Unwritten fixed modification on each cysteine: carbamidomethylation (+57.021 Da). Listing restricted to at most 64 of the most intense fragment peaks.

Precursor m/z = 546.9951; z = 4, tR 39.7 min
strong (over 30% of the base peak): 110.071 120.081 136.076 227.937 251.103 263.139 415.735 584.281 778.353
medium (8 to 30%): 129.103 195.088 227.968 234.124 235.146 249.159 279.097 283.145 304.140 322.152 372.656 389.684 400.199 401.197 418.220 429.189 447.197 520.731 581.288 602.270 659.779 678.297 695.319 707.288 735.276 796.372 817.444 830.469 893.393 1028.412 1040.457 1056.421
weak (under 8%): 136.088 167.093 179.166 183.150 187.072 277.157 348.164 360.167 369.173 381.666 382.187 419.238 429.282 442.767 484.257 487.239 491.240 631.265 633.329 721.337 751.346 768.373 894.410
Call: NFRYNTADYFDGHPSHPF
ID confidence: 0.99
Molecular formula: C101H129N27O29
Calculated mass: 2183.9450 Da
Precursor mass error: +2.9 ppm
Explained intensity: 64%
Cleavages seen: 14 of 17
Source protein: Aldo-keto reductase family 1 member C1 homolog isoform X1 (LOC101719086, A0AAX6PTS7)
Protein positions: 309-326
Species: Heterocephalus glaber
Precursor neutral mass: 2183.951 Da
Order taken from the database: N1-R3, P17-F18
Peaks accounted for: y2 at 263.14, y3 at 400.20, y4 at 487.24, y5 at 584.28, y6 at 721.34, y7 at 778.35, y7^2+ at 389.68, y8 at 893.39, y8^2+ at 447.20, y9 at 1040.46, y9^2+ at 520.73, y10^2+ at 602.27, y11^2+ at 659.78, b3 at 418.22, b4 at 581.29, b5 at 695.32, b5^2+ at 348.16, b6 at 796.37, y3-18 at 382.19, b3-17 at 401.20, b5-17 at 678.30, a2 at 234.12, a6 at 768.37, int GH-28 at 167.09, int AD at 187.07, int GH at 195.09, int DY-28 at 251.10, int DY at 279.10, int HPS-18 at 304.14, int HPS at 322.15, H immonium at 110.07, F immonium at 120.08, Y immonium at 136.08

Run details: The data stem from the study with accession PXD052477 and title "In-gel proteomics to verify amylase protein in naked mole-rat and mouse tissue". Species listed for the study: Mus musculus and Heterocephalus glaber. Sample details: extract: in-gel tryptic digest. Digestion enzyme: trypsin. The fragmentation method was HCD, and the measurements were made on Orbitrap Exploris 480.